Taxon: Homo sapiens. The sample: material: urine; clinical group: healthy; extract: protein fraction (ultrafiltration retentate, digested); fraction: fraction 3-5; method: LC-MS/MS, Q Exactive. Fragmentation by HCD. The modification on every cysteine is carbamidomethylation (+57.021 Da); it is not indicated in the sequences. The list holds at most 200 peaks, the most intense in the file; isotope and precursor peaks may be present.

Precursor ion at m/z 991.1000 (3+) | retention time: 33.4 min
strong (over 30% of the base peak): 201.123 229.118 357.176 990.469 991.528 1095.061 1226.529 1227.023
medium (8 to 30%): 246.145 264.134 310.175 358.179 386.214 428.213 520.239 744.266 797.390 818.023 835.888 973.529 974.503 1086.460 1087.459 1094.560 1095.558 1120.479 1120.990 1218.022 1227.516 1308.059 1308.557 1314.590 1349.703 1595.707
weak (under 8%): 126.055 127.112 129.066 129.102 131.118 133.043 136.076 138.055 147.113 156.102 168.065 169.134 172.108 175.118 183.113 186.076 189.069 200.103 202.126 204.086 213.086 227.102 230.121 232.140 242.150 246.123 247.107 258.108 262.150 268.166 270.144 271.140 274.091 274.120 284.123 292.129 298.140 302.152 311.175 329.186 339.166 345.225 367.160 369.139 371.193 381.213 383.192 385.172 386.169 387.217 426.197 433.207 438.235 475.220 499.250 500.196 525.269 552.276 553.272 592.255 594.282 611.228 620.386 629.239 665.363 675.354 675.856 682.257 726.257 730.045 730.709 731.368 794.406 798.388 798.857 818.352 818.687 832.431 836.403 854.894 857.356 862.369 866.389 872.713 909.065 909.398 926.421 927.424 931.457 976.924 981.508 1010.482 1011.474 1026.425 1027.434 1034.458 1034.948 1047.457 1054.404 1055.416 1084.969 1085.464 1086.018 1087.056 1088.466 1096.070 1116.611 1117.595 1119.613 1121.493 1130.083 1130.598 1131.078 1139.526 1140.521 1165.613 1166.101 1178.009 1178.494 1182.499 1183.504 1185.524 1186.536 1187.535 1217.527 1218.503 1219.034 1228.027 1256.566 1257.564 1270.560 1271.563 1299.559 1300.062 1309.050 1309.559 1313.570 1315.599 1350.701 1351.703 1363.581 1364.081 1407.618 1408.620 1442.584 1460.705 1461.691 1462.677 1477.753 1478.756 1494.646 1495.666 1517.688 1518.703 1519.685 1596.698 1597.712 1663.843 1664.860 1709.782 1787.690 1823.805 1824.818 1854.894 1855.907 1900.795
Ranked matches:
- DIQYPDATDEDITSHMESEELNGAYK, probability 99%
Formula: C125H187N31O51S
Calculated mass: 2970.2713 Da
Error: +2.3 ppm
Matched intensity: 48%
Measured neutral mass: 2970.278 Da
What each peak is: 147.113 is y1, 310.175 is y2, 381.213 is y3, 438.235 is y4, 552.276 is y5, 665.363 is y6, 794.406 is y7, 1010.482 is y9, 1139.526 is y10, 1270.560 is y11, 1407.618 is y12, 1494.646 is y13, 1595.707 is y14, 854.894 is y15++, 1823.805 is y16, 976.924 is y17++, 1034.458 is y18++, 1084.969 is y19++, 1120.479 is y20++, 1178.009 is y21++, 1226.529 is y22++, 1308.059 is y23++, 229.118 is b2, 357.176 is b3, 520.239 is b4, 129.102 is y1-H2O, 1217.527 is y22-H2O++, 1299.559 is y23-NH3++, 1363.581 is y24-NH3++, 339.166 is b3-H2O, 201.123 is a2, 329.186 is a3, 129.066 is int GA, 213.086 is int PD, 242.150 is int IQ, 264.134 is int QY-CO, 284.123 is int PDA, 292.129 is int QY, 385.172 is int PDAT, 500.196 is int PDATD, 629.239 is int PDATDE, 136.076 is imm(Y), 202.126 is a2 isotope, 230.121 is b2 isotope, 358.179 is b3 isotope, 1085.464 is y19++ isotope, 1120.990 is y20++ isotope, 1121.493 is y20++ 2nd isotope, 1140.521 is y10 isotope, 1218.022 is y22-H2O++ isotope, 1227.023 is y22++ isotope, 1227.516 is y22++ 2nd isotope, 1228.027 is y22++ 3rd isotope, 1271.563 is y11 isotope, 1300.062 is y23-NH3++ isotope, 1308.557 is y23++ isotope, 1309.050 is y23++ 2nd isotope, 1309.559 is y23++ 3rd isotope, 1364.081 is y24-NH3++ isotope, 1408.620 is y12 isotope, 1596.698 is y14 isotope, 1597.712 is y14 2nd isotope, 1824.818 is y16 isotope